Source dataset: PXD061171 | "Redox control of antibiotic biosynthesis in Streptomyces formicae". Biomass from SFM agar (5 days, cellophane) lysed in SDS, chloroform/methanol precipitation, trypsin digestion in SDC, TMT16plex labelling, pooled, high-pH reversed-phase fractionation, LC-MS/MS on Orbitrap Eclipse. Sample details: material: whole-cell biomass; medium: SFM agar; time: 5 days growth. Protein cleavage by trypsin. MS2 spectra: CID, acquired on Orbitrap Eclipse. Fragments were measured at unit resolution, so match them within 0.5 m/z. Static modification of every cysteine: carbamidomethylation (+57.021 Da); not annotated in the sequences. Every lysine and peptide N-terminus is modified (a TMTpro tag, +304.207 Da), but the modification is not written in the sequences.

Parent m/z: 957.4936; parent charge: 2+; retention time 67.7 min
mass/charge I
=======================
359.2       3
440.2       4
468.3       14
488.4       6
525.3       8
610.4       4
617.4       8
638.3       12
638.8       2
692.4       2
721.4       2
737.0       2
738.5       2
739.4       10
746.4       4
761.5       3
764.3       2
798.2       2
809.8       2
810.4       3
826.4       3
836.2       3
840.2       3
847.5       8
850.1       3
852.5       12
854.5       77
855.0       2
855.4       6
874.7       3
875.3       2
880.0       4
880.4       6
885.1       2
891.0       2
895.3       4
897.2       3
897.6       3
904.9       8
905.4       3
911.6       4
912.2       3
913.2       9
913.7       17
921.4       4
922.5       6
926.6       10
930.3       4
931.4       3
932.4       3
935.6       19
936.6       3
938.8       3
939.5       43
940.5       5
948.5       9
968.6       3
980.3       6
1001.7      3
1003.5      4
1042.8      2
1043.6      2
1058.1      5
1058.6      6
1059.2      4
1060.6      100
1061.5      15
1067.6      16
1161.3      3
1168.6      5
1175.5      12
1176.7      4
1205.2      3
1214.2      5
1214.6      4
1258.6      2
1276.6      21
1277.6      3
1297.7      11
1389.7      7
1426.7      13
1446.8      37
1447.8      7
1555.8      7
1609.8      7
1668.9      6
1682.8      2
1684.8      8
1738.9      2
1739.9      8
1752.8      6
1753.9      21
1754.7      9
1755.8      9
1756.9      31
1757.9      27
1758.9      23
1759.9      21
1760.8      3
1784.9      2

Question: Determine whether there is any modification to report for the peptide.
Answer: No, none.

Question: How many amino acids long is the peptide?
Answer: 15 residues long.

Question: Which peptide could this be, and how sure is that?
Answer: YGLTDGGVTEEELAR
Estimated confidence: 0.99

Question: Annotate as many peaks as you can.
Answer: 359.2 (y3) | 468.3 (b1) | 488.4 (y4) | 525.3 (b2) | 610.4 (a3) | 617.4 (y5) | 638.3 (b3) | 638.8 (y12 2+) | 721.4 (b4-H2O) | 739.4 (b4) | 746.4 (y6) | 847.5 (y7) | 854.5 (b5) | 911.6 (b6) | 948.5 (precursor-H2O 2+) | 968.6 (b7) | 1003.5 (y9) | 1060.6 (y10) | 1061.5 (y10 13C) | 1067.6 (b8) | 1168.6 (b9) | 1175.5 (y11) | 1176.7 (y11 13C) | 1258.6 (y12-H2O) | 1276.6 (y12) | 1277.6 (y12 13C) | 1297.7 (b10) | 1389.7 (y13) | 1426.7 (b11) | 1446.8 (y14) | 1447.8 (y14 13C) | 1555.8 (b12) | 1668.9 (b13) | 1739.9 (b14)

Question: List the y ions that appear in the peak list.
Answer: y3, y4, y5, y6, y7, y9, y10, y11, y12, y13 and y14.

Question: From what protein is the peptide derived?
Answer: Lipoate-protein ligase A (KY5_6762c, A0A291QJ03), residues 321 to 335.

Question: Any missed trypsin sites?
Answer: Zero.